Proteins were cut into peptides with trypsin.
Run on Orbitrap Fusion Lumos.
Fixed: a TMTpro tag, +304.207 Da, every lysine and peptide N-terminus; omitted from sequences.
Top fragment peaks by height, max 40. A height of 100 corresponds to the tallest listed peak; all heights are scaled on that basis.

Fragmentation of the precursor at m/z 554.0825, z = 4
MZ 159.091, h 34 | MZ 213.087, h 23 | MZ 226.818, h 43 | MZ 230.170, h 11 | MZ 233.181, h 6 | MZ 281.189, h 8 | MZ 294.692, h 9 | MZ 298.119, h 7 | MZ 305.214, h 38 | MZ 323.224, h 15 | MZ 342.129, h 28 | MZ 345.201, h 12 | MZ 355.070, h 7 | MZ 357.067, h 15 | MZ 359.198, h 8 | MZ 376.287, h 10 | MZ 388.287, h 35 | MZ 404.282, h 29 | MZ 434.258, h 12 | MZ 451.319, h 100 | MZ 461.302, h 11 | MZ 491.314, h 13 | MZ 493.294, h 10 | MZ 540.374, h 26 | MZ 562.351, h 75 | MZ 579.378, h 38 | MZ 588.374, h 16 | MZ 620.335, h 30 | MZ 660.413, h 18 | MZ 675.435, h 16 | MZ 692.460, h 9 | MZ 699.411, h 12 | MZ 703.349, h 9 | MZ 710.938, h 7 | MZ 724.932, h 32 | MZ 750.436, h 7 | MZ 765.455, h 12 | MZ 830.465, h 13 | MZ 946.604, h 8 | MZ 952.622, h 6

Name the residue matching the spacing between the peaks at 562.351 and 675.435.
It works out to 113.084, which fits leucine or isoleucine (L/I) (residue mass 113.084).

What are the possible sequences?
VSAIKPDEWQK
ID confidence: 99%

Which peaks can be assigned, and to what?
451.319 (y1) | 579.378 (y2) | 765.455 (y3) | 404.282 (b1) | 491.314 (b2) | 562.351 (b3) | 675.435 (b4) | 660.413 (b7(2+)) | 724.932 (b8(2+)) | 376.287 (a1) | 213.087 (internal-PD) | 342.129 (internal-PDE) | 159.091 (imm. W) | 305.214 (tag ion)

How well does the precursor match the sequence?
Referenced to the computed m/z of 554.0832, the error is -1.3 ppm.

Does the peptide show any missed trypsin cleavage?
There are none.

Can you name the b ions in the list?
b1, b2, b3, b4, b7 and b8.